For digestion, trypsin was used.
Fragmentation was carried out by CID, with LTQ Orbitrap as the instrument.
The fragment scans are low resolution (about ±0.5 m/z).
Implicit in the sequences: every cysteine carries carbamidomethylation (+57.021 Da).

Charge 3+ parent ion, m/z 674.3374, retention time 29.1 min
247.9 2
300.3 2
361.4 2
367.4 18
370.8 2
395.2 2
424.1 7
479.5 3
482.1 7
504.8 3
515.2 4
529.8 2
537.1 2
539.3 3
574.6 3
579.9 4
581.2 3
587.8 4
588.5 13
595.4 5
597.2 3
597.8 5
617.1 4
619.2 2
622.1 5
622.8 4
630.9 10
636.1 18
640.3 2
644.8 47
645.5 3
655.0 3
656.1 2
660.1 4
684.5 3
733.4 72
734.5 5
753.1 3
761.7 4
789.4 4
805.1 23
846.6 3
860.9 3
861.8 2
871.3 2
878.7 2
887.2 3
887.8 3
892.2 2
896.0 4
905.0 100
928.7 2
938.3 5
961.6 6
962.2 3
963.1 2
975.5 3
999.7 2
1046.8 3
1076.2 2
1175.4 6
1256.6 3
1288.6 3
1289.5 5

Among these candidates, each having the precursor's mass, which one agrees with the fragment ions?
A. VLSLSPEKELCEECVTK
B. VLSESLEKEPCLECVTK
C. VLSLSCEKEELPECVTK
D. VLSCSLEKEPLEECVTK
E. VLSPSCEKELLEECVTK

C - VLSLSCEKEELPECVTK. The number of matched b and y ions is 12 for A, 9 for B, 23 for C, 15 for D and 11 for E.

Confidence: 99%
Labelled peaks: {"y_2": 247.9, "y_6^2": 367.4, "b_5-H2O": 482.1, "b_10^2": 588.5, "y_5": 636.1, "b_11^2": 644.8, "b_6": 660.1, "y_6": 733.4, "y_6 13C": 734.5, "b_7": 789.4, "y_13^2": 805.1, "y_15^2": 905.0, "y_16^2": 961.6, "y_8": 975.5, "b_10": 1175.4, "b_11": 1288.6}